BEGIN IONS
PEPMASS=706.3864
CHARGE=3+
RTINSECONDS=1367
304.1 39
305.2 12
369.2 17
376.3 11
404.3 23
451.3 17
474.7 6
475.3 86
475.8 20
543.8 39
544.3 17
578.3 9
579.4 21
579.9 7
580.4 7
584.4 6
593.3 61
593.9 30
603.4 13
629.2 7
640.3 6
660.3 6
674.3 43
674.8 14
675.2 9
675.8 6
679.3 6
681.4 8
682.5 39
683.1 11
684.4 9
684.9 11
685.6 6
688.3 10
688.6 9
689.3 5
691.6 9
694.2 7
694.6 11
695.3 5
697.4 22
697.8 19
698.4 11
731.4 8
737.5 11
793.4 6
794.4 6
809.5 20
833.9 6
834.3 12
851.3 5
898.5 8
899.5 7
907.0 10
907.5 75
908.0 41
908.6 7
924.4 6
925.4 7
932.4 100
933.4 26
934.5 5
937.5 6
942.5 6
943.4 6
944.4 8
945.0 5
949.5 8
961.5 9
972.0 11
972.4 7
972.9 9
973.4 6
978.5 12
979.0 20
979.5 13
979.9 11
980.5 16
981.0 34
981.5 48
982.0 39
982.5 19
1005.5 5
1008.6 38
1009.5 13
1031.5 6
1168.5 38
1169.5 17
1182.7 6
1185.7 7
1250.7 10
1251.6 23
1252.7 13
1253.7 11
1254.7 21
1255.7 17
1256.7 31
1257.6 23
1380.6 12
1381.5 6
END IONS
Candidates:
  (+304.21)-K(+304.21)PDHVPISSEDER | confident
Modified residues: a TMTpro tag on the N-terminus and a TMTpro tag on K1 | Calculated mass: 2116.1410 Da | Precursor error: -1.7 ppm | Explained intensity: 34% | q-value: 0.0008 | From protein: Ubiquitin-like modifier-activating enzyme 6 (UBA6, A0AVT1) | Position in protein: 810-822 | Taxon: Homo sapiens | Neutral mass: 2116.137 Da | Order not fixed by the main ion series: P2-D3, P6-D11
Assignments: 304.1 y2 | 369.2 b1^2+ | 475.3 b3^2+ | 543.8 b4^2+ | 593.3 b5^2+ | 737.5 b1 | 898.5 b11-H2O^2+ | 907.5 b11^2+ | 932.4 y8 | 933.4 y8 13C | 949.5 b3 | 972.0 b12^2+ | 1031.5 y9 | 1168.5 y10 | 1169.5 y10 13C | 1185.7 b5 | 1380.6 y12 | 1381.5 y12 13C

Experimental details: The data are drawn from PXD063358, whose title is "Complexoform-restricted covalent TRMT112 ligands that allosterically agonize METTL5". The sample is from Homo sapiens. Recorded for this sample: strain: Ramos; material: cells; extract: streptavidin enrichment of probe-labelled proteins (protein-directed ABPP); method: TMT multiplex, MS3, Orbitrap; multiplexed conditions: DMSO or competitors FWG-1A, FWG-1B, FWG-2A, FWG-2B (50 µM, 3 h) followed by alkyne probes FWG-3A, FWG-3B, FWG-4A, FWG-4B (10 µM, 1 h); fraction: 06. The sample was digested using trypsin. The fragments were produced by CID. Low-resolution MS/MS; allow 0.5 m/z on fragment masses.